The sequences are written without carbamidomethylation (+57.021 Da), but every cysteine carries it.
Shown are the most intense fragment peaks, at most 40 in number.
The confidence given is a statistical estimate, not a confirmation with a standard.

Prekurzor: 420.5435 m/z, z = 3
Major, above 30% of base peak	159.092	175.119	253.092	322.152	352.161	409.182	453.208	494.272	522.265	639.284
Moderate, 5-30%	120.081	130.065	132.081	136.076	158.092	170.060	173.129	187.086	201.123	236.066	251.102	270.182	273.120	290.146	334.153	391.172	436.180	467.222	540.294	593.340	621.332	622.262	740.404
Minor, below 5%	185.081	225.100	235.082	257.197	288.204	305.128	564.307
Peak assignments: y1 175.119; y2 290.146; y3 453.208; y4 639.284; b2 253.092; b3 352.161; b4 409.182; b5 522.265; b6 621.332; y1-NH3 158.092; y2-NH3 273.120; y3-NH3 436.180; y4-NH3 622.262; b2-H2O 235.082; b3-H2O 334.153; b4-H2O 391.172; a2 225.100; a5 494.272; a6 593.340; internal-VGL 270.182; imm. Y 136.076; imm. W 159.092
Top hit: DHVGLVWYDR, probability 99%
PTMs: none | Elemental formula: C58H82N16O16 | Mass error: -0.6 ppm | Share of listed intensity explained: 82% | Bonds covered: 8 of 9 | Precursor neutral mass: 1258.609 Da

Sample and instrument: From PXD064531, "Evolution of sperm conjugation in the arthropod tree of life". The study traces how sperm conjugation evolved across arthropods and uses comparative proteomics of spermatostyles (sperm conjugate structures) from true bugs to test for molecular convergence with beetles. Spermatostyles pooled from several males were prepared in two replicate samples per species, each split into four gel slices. Experimental condition: organism: Cuerna striata; material: spermatostyles (pooled from several males); extract: SDS-PAGE gel slice, in-gel tryptic digest; fraction: gel slice 3. The digesting enzyme was trypsin. The instrument used was Orbitrap Fusion Lumos.